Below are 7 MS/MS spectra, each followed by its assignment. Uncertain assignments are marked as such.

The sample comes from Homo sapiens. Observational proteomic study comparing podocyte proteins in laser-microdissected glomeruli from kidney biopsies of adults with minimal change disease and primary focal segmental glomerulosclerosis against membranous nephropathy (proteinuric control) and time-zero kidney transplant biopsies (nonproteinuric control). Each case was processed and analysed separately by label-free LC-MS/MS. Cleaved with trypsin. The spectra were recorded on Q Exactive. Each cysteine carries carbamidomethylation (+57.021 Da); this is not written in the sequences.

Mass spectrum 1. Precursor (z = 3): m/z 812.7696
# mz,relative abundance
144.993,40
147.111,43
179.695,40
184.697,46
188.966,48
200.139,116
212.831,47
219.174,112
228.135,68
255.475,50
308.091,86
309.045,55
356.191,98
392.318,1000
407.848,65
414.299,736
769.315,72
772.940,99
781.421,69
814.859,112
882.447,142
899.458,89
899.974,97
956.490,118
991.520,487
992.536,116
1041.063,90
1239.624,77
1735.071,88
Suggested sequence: NLQVALTSK[Methyl]QQSLETAMSFVAR, less likely; or NLQVALTSKQQSLE[Methyl]TAMSFVAR, less likely
The fragments leave the site open.
Observed mass: 2435.287 Da
Fragment ions, assuming the first: 200.139 -> a2, 228.135 -> b2, 356.191 -> b3, 882.447 -> y8, 899.458 -> y16 2+, 991.520 -> y18 2+, 1041.063 -> y19 2+

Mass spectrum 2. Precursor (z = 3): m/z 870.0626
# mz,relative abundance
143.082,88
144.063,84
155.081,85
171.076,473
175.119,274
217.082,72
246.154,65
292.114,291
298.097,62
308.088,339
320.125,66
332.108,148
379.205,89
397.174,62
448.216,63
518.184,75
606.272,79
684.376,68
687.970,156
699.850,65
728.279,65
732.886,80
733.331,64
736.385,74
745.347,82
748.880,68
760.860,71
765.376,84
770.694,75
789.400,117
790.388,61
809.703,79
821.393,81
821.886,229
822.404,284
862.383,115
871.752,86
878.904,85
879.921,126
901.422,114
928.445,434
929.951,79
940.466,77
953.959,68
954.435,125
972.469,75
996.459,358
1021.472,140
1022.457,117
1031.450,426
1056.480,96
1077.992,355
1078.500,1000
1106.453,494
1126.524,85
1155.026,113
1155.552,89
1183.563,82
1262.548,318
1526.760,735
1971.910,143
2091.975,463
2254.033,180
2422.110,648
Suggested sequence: GEP[Oxidation]GPP[Oxidation]ADVDDCPRIPGLP[Oxidation]GAP[Oxidation]GM[Oxidation]R, about even; or GEP[Oxidation]GPP[Oxidation]ADVDDCPRIP[Oxidation]GLP[Oxidation]GAP[Oxidation]GMR, less likely
The fragments leave the site open.
Observed mass: 2607.166 Da
Fragment ions, assuming the first: 175.119 -> y1, 397.174 -> internal EP[Oxidation]GP, 733.331 -> y7, 789.400 -> y15-CH4SO 2+, 821.393 -> y15 2+, 878.904 -> y16 2+, 928.445 -> y17 2+, 1021.472 -> y19 2+, 1077.992 -> y20 2+, 1126.524 -> y21 2+, 1155.026 -> y22 2+, 1526.760 -> y14, 2422.110 -> y23

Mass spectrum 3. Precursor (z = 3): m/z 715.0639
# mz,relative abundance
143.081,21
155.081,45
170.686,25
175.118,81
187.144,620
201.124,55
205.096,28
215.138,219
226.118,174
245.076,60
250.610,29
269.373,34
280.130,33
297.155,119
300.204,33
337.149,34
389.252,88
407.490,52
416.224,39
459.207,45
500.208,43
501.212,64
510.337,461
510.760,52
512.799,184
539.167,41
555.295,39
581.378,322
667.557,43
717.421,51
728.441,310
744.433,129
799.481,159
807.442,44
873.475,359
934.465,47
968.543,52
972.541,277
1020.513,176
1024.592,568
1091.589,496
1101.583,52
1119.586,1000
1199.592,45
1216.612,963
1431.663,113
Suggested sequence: SPQPARPGSAAVPGAAFAPIPR[Dimethyl], less likely
Observed mass: 2142.170 Da
Fragment ions: 143.081 -> internal AA, 155.081 -> internal PG, 226.118 -> internal PQ, 297.155 -> internal QPA, 300.204 -> y2, 510.337 -> y4, 510.760 -> b11 2+, 512.799 -> y10 2+, 581.378 -> y5, 728.441 -> y6, 799.481 -> y7, 1020.513 -> b11, 1024.592 -> y10, 1091.589 -> a12, 1101.583 -> b12-H2O, 1119.586 -> b12

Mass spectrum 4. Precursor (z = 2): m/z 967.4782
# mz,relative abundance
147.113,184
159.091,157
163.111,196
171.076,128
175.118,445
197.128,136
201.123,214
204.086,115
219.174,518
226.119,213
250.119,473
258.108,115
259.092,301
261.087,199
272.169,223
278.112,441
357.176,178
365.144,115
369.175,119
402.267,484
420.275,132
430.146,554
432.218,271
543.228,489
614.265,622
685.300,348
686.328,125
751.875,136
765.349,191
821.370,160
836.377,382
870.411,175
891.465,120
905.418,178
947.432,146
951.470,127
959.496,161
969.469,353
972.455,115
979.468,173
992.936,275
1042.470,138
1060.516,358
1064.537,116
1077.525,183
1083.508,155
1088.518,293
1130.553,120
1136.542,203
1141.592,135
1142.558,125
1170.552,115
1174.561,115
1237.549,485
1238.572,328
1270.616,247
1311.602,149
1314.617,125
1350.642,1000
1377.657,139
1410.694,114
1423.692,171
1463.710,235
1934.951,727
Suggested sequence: LDNGALLCQLAETMQEK, more likely than not
Observed mass: 1932.942 Da
Fragment ions: 147.113 -> y1, 201.123 -> a2, 765.349 -> y6, 836.377 -> y7, 1060.516 -> y9-NH3, 1077.525 -> y9, 1237.549 -> y10, 1350.642 -> y11, 1463.710 -> y12

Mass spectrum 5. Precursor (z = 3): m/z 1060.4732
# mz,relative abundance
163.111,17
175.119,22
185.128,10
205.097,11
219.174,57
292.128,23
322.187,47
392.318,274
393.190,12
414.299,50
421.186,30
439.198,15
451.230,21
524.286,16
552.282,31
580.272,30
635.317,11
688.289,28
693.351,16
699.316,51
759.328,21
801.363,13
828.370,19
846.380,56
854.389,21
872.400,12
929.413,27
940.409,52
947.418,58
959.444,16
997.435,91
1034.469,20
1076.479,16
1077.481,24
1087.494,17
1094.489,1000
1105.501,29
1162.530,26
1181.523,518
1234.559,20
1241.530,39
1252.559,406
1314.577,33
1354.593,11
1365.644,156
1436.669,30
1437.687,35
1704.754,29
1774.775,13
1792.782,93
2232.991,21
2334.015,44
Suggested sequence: GFSFIM[Oxidation]FTSAGSEGTGQALASPGSCLEEFR plus a sodium ion in place of a proton (+21.982 Da), site not determined, highly likely
Source protein: Collagen alpha-3(IV) chain (COL4A3, Q01955); Observed mass: 3178.398 Da
Fragment ions: 175.119 -> y1, 185.128 -> internal AL, 205.097 -> b2, 292.128 -> b3, 322.187 -> y2, 421.186 -> b4-H2O, 439.198 -> b4, 451.230 -> y3, 524.286 -> a5, 552.282 -> b5, 580.272 -> y4, 635.317 -> b6-CH4SO, 693.351 -> y5, 699.316 -> b6, 828.370 -> b7-H2O, 846.380 -> b7, 929.413 -> b8-H2O, 940.409 -> y7, 947.418 -> b8, 997.435 -> y8, 1034.469 -> b9, 1076.479 -> y9-H2O, 1077.481 -> y9-NH3, 1087.494 -> b10-H2O, 1094.489 -> y9, 1105.501 -> b10, 1162.530 -> b11, 1181.523 -> y10, 1234.559 -> y11-H2O, 1252.559 -> y11, 1314.577 -> y25 2+, 1365.644 -> y12, 1436.669 -> y13, 2232.991 -> y22, 2334.015 -> y23

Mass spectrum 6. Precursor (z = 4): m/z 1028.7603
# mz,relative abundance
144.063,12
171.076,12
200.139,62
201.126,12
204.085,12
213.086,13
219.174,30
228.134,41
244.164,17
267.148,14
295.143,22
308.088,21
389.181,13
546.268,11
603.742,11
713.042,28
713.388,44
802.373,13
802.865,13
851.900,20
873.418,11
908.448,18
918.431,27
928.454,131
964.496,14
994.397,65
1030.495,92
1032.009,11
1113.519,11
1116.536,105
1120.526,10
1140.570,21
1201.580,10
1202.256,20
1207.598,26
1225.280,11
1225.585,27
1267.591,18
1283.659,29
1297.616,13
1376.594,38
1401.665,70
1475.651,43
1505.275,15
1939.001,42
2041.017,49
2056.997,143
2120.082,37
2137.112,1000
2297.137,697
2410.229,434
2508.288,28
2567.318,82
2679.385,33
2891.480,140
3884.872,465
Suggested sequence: K[Formyl]APDAGGCLHADPDLGVLCPTGCQLQEALLQQERPIR, less likely; or [Formyl]-KAPDAGGCLHADPDLGVLCPTGCQLQEALLQQERPIR, less likely
The fragments leave the site open.
Observed mass: 4111.012 Da
Fragment ions, assuming the first: 200.139 -> a2, 213.086 -> internal PD, 228.134 -> b2, 713.042 -> y18 3+, 851.900 -> b17 2+, 964.496 -> y25 3+, 1140.570 -> y19-NH3 2+, 1283.659 -> y22 2+, 1939.001 -> y16, 2120.082 -> y18-NH3, 2137.112 -> y18, 2297.137 -> y19, 2410.229 -> y20, 2679.385 -> y23, 2891.480 -> y25, 3884.872 -> y35

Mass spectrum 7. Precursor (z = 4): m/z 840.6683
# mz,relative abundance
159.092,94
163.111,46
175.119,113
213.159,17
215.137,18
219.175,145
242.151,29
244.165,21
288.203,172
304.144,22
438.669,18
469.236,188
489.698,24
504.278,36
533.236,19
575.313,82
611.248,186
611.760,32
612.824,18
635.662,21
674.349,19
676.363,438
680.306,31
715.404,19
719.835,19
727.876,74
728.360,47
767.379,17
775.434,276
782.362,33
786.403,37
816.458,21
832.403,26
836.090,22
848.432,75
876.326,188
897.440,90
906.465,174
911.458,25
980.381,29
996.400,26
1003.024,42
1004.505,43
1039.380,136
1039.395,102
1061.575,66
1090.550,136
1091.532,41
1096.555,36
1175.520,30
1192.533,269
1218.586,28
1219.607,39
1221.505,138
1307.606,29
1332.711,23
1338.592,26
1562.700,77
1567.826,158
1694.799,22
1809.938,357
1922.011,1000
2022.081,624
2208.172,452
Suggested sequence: RM[Oxidation]PCAEDYLSVVLNQLCVLHEK[Methyl]TPVSDR, less likely
Observed mass: 3358.644 Da
Fragment ions: 175.119 -> y1, 304.144 -> b2, 438.669 -> b7 2+, 611.248 -> b10-H2O 2+, 674.349 -> y6, 727.876 -> y12 2+, 816.458 -> y7, 848.432 -> y14 2+, 876.326 -> b7, 1003.024 -> y17-NH3 2+, 1039.395 -> b8, 1175.520 -> b10-CH4SO, 1221.505 -> b10-H2O, 1338.592 -> b11, 1567.826 -> y13, 1809.938 -> y15, 2022.081 -> y17, 2208.172 -> y19